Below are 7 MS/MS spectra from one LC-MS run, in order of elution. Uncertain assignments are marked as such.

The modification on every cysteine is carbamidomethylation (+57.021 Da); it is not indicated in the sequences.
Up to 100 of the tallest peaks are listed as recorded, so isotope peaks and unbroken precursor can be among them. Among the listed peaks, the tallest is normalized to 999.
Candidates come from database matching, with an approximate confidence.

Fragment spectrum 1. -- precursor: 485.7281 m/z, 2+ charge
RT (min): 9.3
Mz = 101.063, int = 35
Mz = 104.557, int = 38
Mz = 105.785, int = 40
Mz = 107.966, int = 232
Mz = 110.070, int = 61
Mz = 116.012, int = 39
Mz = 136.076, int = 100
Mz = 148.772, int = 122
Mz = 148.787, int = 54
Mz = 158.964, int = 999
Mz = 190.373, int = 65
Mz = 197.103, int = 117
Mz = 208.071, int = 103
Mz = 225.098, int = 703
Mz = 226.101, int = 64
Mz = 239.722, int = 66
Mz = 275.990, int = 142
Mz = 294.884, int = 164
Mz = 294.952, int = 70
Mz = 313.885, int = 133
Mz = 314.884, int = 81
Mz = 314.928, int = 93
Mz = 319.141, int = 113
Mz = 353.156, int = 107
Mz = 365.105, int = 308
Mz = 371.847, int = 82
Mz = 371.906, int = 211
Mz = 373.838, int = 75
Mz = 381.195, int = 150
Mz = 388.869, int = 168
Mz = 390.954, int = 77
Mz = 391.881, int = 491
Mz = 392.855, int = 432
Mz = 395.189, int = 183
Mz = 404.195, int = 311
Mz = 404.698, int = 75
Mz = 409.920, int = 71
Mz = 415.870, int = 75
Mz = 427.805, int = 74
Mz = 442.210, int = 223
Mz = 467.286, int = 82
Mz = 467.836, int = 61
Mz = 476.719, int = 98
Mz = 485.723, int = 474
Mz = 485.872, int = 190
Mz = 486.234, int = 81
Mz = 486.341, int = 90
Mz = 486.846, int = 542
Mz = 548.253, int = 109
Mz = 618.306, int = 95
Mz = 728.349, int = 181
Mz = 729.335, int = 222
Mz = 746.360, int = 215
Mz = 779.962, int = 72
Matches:
1. SHQNKGHY - 99%
Measured neutral mass: 969.442 Da
Order not fixed by the main ion series: N4-G6
Assignments:
Imm-H	110.070
Imm-Y	136.076
a2	197.103
b2	225.098
b2 iso1	226.101
y2	319.141
b3	353.156
b7++	395.189
y7++	442.210
precursor-H2O++	476.719
y5	618.306
y6-NH3	729.335
y6	746.360

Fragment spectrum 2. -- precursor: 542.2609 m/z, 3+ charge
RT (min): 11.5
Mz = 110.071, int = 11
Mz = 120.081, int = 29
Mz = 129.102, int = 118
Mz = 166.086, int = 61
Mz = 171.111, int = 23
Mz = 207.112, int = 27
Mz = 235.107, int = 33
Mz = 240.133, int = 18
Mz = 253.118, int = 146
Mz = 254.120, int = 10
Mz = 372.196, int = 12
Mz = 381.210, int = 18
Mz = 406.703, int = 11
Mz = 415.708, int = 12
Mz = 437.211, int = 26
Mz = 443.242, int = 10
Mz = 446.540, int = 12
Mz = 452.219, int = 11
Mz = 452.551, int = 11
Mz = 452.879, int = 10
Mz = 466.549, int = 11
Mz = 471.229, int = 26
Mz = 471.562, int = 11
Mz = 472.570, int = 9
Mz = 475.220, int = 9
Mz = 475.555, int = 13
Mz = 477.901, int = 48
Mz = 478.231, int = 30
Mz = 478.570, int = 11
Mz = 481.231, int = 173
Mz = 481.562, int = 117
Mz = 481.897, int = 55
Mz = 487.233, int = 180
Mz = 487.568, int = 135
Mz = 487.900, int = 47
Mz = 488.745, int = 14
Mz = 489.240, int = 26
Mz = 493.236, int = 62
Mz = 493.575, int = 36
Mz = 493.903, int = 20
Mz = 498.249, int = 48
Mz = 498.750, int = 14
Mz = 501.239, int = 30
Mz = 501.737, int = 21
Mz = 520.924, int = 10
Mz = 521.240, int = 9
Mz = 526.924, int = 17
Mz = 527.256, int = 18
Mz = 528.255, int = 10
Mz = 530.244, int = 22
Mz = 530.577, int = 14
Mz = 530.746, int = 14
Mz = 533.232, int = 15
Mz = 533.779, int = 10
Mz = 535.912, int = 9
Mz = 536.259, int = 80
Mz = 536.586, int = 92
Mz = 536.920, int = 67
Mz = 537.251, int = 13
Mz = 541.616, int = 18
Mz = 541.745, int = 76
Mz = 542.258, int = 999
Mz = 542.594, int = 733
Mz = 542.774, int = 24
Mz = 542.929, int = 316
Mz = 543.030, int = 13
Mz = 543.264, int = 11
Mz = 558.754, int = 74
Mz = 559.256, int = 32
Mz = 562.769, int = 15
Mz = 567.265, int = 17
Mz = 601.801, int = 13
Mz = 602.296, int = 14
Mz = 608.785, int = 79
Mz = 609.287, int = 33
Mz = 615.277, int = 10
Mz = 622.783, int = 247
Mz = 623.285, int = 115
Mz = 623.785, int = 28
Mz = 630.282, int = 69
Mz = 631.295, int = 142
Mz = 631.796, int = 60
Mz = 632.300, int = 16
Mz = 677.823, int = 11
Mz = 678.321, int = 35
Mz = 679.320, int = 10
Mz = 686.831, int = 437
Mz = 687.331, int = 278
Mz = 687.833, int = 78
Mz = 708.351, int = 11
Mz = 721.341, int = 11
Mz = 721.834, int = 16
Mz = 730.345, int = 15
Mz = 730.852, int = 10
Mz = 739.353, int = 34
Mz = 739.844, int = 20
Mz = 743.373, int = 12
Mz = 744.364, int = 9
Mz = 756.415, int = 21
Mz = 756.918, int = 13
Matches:
1. RGTGEESREGGQKSF - 99%
Protein: A-kinase anchor protein 4 (AKAP4, Q5JQC9)
Measured neutral mass: 1623.761 Da
Order not fixed by the main ion series: R1-G4, S7-R8, E9-G10
Assignments:
Imm-F	120.081
y1	166.086
y2-H2O	235.107
y2	253.118
y2 iso1	254.120
b4	372.196
y3	381.210
b8++	437.211
y9-H2O++	489.240
y9++	498.249
y9++ iso1	498.750
b5	501.239
b10-H2O++	521.240
b10++	530.244
b10++ iso1	530.746
precursor-H2O+++	536.259
precursor-NH3+++	536.586
precursor-NH3+++ iso1	536.920
precursor-NH3+++ iso2	537.251
precursor+++	542.258
precursor+++ iso1	542.594
precursor+++ iso2	542.929
precursor+++ iso3	543.264
b11++	558.754
b11++ iso1	559.256
y10++	562.769
b12++	622.783
b12++ iso1	623.285
b12++ iso2	623.785
b6	630.282
b13-H2O++	677.823
b13-NH3++	678.321
b13++	686.831
b13++ iso1	687.331
b13++ iso2	687.833
b14-H2O++	721.341
b14-NH3++	721.834
b14++	730.345
b14++ iso1	730.852

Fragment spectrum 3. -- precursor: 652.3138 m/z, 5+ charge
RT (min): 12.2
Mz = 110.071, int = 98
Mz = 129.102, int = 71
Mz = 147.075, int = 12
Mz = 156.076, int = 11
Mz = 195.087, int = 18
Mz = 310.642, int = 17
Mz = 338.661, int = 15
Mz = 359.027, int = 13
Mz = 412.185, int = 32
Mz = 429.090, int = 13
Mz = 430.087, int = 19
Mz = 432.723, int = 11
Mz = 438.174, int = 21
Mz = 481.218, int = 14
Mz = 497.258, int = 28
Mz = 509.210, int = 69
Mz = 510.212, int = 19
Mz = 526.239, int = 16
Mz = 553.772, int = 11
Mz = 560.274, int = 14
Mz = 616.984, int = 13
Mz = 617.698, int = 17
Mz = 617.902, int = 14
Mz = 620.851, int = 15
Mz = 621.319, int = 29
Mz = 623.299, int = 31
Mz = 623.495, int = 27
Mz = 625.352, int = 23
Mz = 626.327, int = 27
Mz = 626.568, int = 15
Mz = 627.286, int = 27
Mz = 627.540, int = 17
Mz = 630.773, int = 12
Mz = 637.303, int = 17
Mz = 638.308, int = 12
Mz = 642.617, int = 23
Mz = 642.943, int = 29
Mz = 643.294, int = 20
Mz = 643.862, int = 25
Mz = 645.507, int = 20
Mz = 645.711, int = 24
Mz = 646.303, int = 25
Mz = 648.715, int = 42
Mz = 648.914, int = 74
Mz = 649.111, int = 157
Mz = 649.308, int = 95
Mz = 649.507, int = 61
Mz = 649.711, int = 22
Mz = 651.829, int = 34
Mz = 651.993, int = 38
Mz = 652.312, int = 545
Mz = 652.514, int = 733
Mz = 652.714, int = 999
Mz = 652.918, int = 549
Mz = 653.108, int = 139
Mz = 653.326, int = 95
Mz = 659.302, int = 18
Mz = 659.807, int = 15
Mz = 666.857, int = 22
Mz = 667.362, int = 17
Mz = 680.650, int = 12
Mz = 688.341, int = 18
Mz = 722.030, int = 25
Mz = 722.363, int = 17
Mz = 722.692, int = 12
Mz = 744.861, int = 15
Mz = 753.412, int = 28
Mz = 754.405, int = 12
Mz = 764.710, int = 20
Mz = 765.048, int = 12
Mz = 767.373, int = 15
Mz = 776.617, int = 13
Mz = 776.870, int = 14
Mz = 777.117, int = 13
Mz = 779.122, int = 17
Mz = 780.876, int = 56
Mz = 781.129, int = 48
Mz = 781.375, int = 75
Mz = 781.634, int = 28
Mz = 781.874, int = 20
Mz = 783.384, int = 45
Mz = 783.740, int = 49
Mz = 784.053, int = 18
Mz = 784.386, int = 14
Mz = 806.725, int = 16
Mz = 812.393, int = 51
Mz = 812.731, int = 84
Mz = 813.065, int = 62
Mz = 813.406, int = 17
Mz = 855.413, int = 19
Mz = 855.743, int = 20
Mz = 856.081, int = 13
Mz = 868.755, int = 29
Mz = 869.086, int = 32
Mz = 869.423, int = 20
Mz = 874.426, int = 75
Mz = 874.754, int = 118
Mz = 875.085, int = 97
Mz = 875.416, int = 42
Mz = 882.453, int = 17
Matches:
1. HGENAKGESGQSTNREQDLLSHEQKGRHQ - 99%
Protein: Semenogelin-1 (SEMG1, P04279)
Measured neutral mass: 3256.533 Da
Order not fixed by the main ion series: H1-G2, E3-N4, G10-D18, S21-H22, G26-H28
Assignments:
Imm-H	110.071
y1	147.075
b2	195.087
b6-NH3++	310.642
b7-H2O++	338.661
b8++	412.185
y7-H2O++	432.723
b4	438.174
a5	481.218
y4	497.258
b5	509.210
b5 iso1	510.212
y9++	553.772
y5	625.352
b6	637.303
b6 iso1	638.308
b18+++	642.617
precursor-H2O^5	648.715
precursor-NH3^5	648.914
precursor-NH3^5 iso1	649.111
precursor-NH3^5 iso2	649.308
precursor-NH3^5 iso3	649.507
precursor^5	652.312
precursor^5 iso1	652.514
precursor^5 iso2	652.714
precursor^5 iso3	652.918
y11++	666.857
y11++ iso1	667.362
y6	753.412
y20+++	783.384
y21+++	812.393
y21+++ iso1	812.731
y21+++ iso2	813.065
y21+++ iso3	813.406
y22+++	855.413
y22+++ iso1	855.743
y22+++ iso2	856.081
y23+++	874.426
y23+++ iso1	874.754
y23+++ iso2	875.085
y23+++ iso3	875.416
y7	882.453

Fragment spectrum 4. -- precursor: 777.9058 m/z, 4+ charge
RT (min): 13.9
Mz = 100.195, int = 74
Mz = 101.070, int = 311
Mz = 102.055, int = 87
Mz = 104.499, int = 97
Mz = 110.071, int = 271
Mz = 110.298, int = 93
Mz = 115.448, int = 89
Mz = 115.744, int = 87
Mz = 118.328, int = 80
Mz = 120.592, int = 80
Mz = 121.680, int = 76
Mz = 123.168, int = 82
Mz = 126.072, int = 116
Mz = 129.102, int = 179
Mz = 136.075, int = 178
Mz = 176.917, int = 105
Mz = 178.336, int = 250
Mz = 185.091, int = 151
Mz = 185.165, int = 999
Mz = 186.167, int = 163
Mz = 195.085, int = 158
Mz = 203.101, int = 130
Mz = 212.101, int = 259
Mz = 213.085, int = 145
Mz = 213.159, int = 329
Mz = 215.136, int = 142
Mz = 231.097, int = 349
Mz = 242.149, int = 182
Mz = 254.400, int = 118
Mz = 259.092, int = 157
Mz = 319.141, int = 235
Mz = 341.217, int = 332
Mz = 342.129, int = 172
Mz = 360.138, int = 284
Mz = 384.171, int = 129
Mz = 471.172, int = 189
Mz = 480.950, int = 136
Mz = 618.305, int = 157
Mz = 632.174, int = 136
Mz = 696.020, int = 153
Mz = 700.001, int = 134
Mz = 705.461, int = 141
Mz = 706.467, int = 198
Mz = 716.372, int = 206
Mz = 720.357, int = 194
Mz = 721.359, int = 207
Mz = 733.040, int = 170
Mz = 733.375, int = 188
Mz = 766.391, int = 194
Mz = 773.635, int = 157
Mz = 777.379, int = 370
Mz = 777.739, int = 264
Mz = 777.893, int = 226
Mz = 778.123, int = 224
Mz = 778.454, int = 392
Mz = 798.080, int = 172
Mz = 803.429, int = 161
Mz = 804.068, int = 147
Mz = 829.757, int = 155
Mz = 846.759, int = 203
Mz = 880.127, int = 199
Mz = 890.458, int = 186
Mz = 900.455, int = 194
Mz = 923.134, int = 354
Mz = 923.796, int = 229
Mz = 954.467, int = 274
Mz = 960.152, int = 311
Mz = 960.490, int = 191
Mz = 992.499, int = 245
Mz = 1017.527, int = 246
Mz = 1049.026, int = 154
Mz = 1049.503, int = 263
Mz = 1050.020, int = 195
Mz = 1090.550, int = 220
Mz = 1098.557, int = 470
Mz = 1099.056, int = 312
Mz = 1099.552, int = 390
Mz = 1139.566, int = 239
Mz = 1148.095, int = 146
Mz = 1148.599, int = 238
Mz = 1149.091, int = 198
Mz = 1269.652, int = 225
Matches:
1. VLQTEELVVNKQQRETKNSHQNKGHY selected as M+1 - 90%
Protein: Semenogelin-2 (SEMG2, Q02383)
Measured neutral mass: 3107.594 Da (M+1 peak)
Order not fixed by the main ion series: V1-L2, T4-E6, N10-Q21, N22-G24, H25-Y26
Assignments:
Imm-Q	101.070
Imm-E	102.055
Imm-H	110.071
Imm-Y	136.075
a2	185.165
a2 iso1	186.167
b2	213.159
y2	319.141
b3	341.217
y5	618.305
y20+++	803.429
y23+++	923.134
y17++	1049.026
y18++	1098.557
y18++ iso1	1099.056
y18++ iso2	1099.552
y19-NH3++	1139.566
y19++	1148.095
y19++ iso1	1148.599
y19++ iso2	1149.091

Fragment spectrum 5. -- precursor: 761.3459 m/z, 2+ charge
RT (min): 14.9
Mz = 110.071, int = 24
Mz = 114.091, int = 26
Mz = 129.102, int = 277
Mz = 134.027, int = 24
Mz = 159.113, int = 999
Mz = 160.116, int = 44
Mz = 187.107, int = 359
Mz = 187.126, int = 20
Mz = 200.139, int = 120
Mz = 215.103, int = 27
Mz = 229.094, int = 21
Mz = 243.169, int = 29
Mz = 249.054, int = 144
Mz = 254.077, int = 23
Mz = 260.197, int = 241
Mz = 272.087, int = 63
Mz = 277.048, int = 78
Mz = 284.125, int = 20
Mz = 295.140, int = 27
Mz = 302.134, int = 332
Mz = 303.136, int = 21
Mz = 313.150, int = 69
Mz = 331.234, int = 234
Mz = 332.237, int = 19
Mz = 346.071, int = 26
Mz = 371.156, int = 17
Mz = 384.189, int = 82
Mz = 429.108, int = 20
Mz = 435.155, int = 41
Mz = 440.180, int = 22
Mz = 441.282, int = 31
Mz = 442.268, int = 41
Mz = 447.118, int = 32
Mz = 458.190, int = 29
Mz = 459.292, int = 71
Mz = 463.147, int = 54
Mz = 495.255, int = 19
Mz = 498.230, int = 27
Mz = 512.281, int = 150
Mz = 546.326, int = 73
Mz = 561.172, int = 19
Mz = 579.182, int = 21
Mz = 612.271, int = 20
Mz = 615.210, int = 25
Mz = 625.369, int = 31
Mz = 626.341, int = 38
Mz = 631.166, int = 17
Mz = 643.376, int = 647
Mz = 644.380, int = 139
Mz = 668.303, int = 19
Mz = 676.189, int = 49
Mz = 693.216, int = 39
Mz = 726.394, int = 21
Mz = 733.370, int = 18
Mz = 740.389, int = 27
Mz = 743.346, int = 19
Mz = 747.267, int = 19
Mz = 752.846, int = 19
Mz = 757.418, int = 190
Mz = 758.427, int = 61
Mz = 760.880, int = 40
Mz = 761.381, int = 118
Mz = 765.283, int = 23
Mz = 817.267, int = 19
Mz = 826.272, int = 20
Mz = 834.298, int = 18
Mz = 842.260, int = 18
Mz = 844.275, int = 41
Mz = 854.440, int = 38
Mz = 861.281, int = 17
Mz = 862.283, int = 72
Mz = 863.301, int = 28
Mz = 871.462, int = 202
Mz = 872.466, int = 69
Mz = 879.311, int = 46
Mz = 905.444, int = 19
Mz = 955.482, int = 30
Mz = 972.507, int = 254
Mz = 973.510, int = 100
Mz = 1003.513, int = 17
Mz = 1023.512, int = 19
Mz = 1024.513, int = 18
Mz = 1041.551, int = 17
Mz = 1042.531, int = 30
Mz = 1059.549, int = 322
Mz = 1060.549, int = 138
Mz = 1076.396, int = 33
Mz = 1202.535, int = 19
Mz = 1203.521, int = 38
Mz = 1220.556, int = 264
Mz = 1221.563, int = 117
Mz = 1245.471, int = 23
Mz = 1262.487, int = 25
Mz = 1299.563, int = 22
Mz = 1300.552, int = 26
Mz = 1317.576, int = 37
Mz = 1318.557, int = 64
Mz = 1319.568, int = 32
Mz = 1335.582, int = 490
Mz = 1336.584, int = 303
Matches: unidentified
Measured neutral mass: 1520.677 Da

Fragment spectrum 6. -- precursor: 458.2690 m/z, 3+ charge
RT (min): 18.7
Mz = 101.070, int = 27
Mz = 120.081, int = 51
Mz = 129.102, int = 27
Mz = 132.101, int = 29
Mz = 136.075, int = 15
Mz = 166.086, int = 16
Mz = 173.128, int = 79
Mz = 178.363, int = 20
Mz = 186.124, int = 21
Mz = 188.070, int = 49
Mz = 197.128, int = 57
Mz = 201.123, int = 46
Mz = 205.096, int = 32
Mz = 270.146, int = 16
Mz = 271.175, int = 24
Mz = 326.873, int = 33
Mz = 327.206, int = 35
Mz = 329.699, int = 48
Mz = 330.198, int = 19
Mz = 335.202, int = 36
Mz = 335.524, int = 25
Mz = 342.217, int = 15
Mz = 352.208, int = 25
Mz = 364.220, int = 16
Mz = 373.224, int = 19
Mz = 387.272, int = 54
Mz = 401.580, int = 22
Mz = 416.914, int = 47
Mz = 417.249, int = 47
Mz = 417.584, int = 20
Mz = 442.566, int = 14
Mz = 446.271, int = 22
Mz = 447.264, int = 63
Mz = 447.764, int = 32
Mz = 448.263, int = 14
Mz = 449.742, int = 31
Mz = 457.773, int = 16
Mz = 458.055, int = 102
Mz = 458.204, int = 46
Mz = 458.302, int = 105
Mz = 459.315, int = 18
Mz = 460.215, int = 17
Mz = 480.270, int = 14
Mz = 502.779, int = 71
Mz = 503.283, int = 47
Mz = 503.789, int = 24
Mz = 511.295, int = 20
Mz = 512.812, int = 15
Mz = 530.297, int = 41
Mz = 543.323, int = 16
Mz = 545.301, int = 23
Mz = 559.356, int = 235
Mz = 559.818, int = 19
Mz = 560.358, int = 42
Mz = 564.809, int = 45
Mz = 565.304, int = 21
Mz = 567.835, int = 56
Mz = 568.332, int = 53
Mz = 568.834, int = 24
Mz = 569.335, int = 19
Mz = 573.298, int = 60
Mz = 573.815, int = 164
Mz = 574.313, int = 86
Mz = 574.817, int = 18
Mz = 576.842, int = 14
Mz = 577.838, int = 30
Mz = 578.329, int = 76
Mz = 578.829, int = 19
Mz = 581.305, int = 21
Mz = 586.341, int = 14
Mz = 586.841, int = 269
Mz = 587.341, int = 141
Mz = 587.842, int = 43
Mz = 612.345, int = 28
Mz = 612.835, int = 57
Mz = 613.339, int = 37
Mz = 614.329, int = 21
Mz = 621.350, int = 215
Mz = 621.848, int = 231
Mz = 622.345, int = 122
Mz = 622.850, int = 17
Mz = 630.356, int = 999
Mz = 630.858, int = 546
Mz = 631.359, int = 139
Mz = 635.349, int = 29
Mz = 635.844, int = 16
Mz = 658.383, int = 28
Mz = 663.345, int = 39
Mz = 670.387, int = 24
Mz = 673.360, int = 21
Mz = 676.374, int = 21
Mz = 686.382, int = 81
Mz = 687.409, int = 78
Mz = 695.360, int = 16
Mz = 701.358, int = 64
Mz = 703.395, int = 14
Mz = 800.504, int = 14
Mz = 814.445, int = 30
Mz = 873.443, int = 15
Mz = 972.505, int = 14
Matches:
1. ISSREIQTAVRL - 99%
Protein: Histone H2B type 1-A (H2BC1, Q96A08)
Measured neutral mass: 1371.785 Da
Order not fixed by the main ion series: R4-E5, T8-A9, V10-R11
Assignments:
Imm-Q	101.070
y1	132.101
a2	173.128
b2	201.123
b3-H2O	270.146
y2-NH3	271.175
y6-H2O++	335.202
y3	387.272
b8-NH3++	449.742
int. SSRE	460.215
y9++	543.323
a5	545.301
y5	559.356
y5 iso1	560.358
b5	573.298
y10-H2O++	577.838
y10-NH3++	578.329
y10-NH3++ iso1	578.829
y10++	586.841
y10++ iso1	587.341
y10++ iso2	587.842
b11-H2O++	612.345
b11-NH3++	612.835
b11-NH3++ iso1	613.339
b11++	621.350
y11-NH3++	621.848
y11-NH3++ iso1	622.345
y11-NH3++ iso2	622.850
y11++	630.356
y11++ iso1	630.858
y11++ iso2	631.359
y6-NH3	670.387
b6	686.382
y6	687.409
y7	800.504
b7	814.445

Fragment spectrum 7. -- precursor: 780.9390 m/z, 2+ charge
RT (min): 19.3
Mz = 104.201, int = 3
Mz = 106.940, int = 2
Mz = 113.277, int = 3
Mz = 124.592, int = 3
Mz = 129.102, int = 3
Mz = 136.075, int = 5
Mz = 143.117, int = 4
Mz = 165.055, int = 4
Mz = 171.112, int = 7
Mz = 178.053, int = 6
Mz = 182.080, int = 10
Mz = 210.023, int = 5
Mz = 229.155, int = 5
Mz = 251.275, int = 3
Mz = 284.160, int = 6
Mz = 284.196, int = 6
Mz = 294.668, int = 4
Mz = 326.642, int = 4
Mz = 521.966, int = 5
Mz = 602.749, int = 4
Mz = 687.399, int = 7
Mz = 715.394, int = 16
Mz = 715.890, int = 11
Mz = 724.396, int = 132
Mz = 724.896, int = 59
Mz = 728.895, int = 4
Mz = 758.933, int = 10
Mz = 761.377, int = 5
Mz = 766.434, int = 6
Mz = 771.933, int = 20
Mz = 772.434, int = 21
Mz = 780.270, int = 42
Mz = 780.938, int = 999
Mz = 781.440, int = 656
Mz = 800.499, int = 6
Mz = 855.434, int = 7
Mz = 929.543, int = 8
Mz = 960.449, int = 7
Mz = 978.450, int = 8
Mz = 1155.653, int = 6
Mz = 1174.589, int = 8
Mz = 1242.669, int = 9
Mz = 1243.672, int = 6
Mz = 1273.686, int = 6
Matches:
1. STISSREIQTAVRL - 90%
Protein: Histone H2B type 1-A (H2BC1, Q96A08)
Measured neutral mass: 1559.863 Da
Order not fixed by the main ion series: S1-R6, I8-A11
Assignments:
b3-H2O	284.160
b13++	715.394
b13++ iso1	715.890
b7	761.377
precursor-H2O++	771.933
precursor-NH3++	772.434
precursor++	780.938
precursor++ iso1	781.440
y7	800.499
y8	929.543
y10-NH3	1155.653
b11	1174.589
y11-NH3	1242.669
y11-NH3 iso1	1243.672
b12	1273.686

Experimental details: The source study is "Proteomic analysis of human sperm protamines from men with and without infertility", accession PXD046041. Sample source (organism): Homo sapiens. The sample: material: sperm; extract: acid-extracted protamines, gel bands of protamine 1 and 2. Digestion was done with chymotrypsin. The instrument was Orbitrap Fusion Lumos.